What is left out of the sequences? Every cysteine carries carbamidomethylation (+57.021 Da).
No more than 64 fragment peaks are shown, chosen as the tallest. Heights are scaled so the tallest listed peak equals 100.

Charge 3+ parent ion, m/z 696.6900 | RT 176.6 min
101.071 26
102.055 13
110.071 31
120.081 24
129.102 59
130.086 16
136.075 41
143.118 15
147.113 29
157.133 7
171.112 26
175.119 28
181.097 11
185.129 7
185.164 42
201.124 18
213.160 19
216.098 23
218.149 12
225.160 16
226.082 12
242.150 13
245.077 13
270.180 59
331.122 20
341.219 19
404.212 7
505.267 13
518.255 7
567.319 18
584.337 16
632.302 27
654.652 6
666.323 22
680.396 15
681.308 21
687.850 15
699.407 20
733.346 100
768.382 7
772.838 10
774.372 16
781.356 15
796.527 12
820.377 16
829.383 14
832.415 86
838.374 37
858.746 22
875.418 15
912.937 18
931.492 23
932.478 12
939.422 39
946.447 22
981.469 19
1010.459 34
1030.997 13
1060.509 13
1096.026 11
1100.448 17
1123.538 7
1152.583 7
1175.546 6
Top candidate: QDKIVISQDEVVTNNGEAK as its M+1 isotope (more likely than not) or QDKIVISQ[Deamidated]DEVVTNNGEAK (less likely)
The 1 Da shift has two readings: isotope or deamidation.
Protein: Mucin-6 (MUC6, Q6W4X9); Protein positions: 460-478; Species: Homo sapiens; Observed mass: 2087.048 Da (M+1 peak)
Ions assigned, assuming the first:
101.071,a1
102.055,imm. E
129.102,y1-H2O
130.086,y1-NH3
147.113,y1
201.124,y2-NH3
216.098,a2
218.149,y2
226.082,b2-H2O
331.122,SQD internal
404.212,y4
505.267,b9-H2O++
518.255,y5
567.319,b5-NH3
584.337,b5
632.302,y6
680.396,b6-NH3
733.346,y7
832.415,y8
931.492,y9
1175.546,y11

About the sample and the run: The specimen is from Homo sapiens. Experimental condition: material: ejaculated spermatozoa. Proteins were proteolysed with trypsin. The experiment used HCD for fragmentation.